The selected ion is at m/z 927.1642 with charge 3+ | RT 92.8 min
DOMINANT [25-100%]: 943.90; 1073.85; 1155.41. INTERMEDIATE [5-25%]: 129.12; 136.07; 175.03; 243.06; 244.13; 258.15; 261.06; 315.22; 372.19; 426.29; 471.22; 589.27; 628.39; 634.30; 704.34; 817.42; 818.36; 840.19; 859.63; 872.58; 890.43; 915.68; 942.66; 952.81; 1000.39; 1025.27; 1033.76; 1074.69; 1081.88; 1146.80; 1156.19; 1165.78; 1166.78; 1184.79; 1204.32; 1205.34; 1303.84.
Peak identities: y1-18 (129.12); Imm-Y (136.07); b3 (243.06); y2 (244.13); b4 (372.19); b5 (471.22); b6 (634.30); b13-18^2 (704.34); y8 (872.58); b17^2 (890.43); y18^2 (943.90); y19^2 (1025.27); y20^2 (1073.85); y21^2 (1155.41); y11 (1184.79)
Leading candidate: GGQEVYPYPSPLHAVALQSPLFALPK
Est. probability: 0.90
Other possibilities: none close
Theoretical neutral mass: 2778.4745 Da
Precursor error: -1.3 ppm
Share of listed intensity explained: 53%
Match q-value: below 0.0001
Organism: Mus musculus
Precursor neutral mass: 2778.471 Da
Order not fixed by the main ion series: G1-Q3, P9-V15, A16-L17, S19-L24, P25-K26

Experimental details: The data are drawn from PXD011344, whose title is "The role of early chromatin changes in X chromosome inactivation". The specimen is from Mus musculus. Conditions of this sample: strain: TX1072 female embryonic stem cell line or derived clone; material: embryonic stem cell nuclear extract; extract: anti-FLAG immunoprecipitation, on-bead digest. The protease here was trypsin. Measured on Orbitrap Fusion (HCD). Fragment masses are of low resolution, good to about 0.5 m/z.